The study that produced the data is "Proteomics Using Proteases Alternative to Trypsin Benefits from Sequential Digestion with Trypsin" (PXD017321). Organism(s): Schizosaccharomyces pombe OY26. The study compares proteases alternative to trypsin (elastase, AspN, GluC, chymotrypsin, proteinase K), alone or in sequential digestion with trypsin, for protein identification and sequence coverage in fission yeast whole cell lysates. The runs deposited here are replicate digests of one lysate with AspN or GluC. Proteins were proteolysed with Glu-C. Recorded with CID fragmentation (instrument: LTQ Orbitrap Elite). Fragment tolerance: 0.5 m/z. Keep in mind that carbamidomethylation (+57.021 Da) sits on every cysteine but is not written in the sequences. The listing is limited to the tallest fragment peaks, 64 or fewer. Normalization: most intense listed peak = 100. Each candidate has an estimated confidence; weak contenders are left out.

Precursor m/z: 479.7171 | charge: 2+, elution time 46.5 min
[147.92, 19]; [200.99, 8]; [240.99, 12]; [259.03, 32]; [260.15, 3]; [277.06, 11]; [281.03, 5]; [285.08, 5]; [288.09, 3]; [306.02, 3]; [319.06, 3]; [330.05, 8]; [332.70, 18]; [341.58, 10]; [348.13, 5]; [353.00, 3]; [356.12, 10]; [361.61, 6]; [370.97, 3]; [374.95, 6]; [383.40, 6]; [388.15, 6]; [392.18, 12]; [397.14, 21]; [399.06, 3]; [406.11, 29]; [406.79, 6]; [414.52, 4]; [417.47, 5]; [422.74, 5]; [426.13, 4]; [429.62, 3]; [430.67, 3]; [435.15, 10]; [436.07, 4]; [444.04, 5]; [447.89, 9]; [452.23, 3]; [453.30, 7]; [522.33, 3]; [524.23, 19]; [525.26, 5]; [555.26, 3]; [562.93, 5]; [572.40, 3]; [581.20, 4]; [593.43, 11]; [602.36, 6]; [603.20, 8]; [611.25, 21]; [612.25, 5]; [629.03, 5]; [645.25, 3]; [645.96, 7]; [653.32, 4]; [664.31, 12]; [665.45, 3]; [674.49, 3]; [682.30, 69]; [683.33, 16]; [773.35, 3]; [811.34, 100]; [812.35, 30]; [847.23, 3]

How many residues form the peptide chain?
9 residues in total.

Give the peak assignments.
y8 at 811.34; b7 at 682.30; y2-H2O at 259.03; y8 isotope at 812.35; y8++ or b8++ at 406.11; y8-H2O++ or b8-H2O++ at 397.14; b6 at 611.25; b5 at 524.23; y1 at 147.92; b7 isotope at 683.33; b7-H2O at 664.31; y2 at 277.06; y4 at 435.15; b3 at 356.12; y3-H2O at 330.05; y6 at 603.20; b4 at 453.30; b5 isotope at 525.26; b2 at 285.08; b6 isotope at 612.25; y3 at 348.13; b7-H2O isotope at 665.45

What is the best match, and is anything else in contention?
FHAPASAEE (high)

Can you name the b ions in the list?
b2, b3, b4, b5, b6 and b7.